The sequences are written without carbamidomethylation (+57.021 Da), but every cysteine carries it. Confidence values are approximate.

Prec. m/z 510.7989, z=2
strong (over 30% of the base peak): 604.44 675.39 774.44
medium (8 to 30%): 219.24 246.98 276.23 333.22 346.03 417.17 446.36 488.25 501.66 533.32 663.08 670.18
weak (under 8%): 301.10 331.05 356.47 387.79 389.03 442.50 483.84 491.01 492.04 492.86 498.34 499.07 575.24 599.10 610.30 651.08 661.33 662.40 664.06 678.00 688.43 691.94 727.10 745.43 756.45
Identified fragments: 276.23 -> y2, 333.22 -> y3, 446.36 -> y4, 533.32 -> y5, 604.44 -> y6, 675.39 -> y7, 774.44 -> y8, 387.79 -> y8++, 246.98 -> b2, 346.03 -> b3, 417.17 -> b4, 488.25 -> b5, 575.24 -> b6, 688.43 -> b7, 745.43 -> b8, 756.45 -> y8-H2O, 219.24 -> a2, 501.66 -> parent-H2O++
Rank 1: FVVAASIGTR
Conf.: 99%
Molecular formula: C46H77N13O13
Calculated mass: 1019.5764 Da
Precursor error: +6.7 ppm
Share of listed intensity explained: 77%
Backbone bonds with an ion: 7 of 9
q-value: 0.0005
Precursor neutral mass: 1019.583 Da
Residues whose order the peaks leave open: F1-V2, T9-R10

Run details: Origin (species): Oryza sativa. Sample details: material: undifferentiated cultured cells; extract: tryptic digest; fraction: IEF fraction 5. The proteins were cleaved with trypsin. MS used: LTQ Orbitrap. Fragment tolerance: 0.5 m/z.